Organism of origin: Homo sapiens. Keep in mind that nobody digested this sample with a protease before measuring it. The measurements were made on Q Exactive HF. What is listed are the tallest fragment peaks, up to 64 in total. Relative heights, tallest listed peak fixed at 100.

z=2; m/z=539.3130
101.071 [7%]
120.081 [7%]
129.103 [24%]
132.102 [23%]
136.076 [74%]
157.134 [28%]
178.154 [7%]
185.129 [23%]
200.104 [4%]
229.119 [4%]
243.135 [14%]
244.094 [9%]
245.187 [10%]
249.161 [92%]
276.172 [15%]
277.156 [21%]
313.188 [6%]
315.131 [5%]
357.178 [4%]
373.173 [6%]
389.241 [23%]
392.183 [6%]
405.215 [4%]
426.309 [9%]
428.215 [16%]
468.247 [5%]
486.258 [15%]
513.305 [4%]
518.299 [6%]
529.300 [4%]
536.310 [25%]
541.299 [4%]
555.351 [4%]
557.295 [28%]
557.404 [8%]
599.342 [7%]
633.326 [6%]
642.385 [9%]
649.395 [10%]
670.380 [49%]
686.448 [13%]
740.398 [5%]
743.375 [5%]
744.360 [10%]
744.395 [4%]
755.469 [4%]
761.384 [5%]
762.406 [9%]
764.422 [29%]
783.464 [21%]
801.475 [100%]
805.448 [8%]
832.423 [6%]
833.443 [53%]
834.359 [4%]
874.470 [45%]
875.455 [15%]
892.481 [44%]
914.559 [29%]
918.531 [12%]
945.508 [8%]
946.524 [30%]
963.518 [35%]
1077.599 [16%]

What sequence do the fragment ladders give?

Neutral mass 1076.611 Da (precursor m/z 539.3130, 2+).

Series: y; read from: C-terminus; start: water plus a proton (19.018):
y1 132.102: +113.084 = L/I
y2 245.187: +113.085 = L/I
y? 557.404: +312.217 = perhaps R + R
y? 686.448: +129.044 = E
y? 801.475: +115.027 = D
y? 914.559: +113.084 = L/I
MH+ minus the last y ion: 163.06 = Y

b series, N-terminal residue first, counted from a proton (1.007):
b2 277.156: +276.149 = a gap (could be L/I + Y, in either order)
b3 392.183: +115.027 = D
b? 762.406: +370.223 = a gap that this step does not resolve
b? 833.443: +71.037 = A
b? 946.524: +113.081 = L/I
End of the b ladder to MH+ - H2O: 113.08 = L/I

The complement of y 557.404 lies 241.18 from b 762.406: a gap (could be K + L/I, in either order)

Result: YLDE[241.18 Da]ALL, incomplete where a mass is shown. L stands for leucine or isoleucine, which have the same mass.

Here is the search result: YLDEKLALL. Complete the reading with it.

241.18 = KL (calculated 241.179)
Whole peptide: calculated 1076.612 Da, measured 1076.611.

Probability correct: 99%
Peak identities: y1 132.10 | imm. Y 136.08 | int LD 229.12 | y2 245.19 | a2 249.16 | b2 277.16 | int DEK 373.17 | b3 392.18 | int KLAL 426.31 | int LDEK 486.26 | y5 557.40 | y6 686.45 | b6-H2O 744.40 | b6 762.41 | y7-H2O 783.46 | y7 801.48 | a7 805.45 | b7 833.44 | y8 914.56 | a8 918.53 | b8 946.52
Another precursor seems to contribute: LAQDIFKEL/2 at m/z 538.80, with b2 185.13 | b3 313.19 | y3 389.24 | b4 428.22 | y4 536.31 | b5 541.30 | y5 649.40 | y6 764.42 | y7 892.48 | b8 945.51 | y8 963.52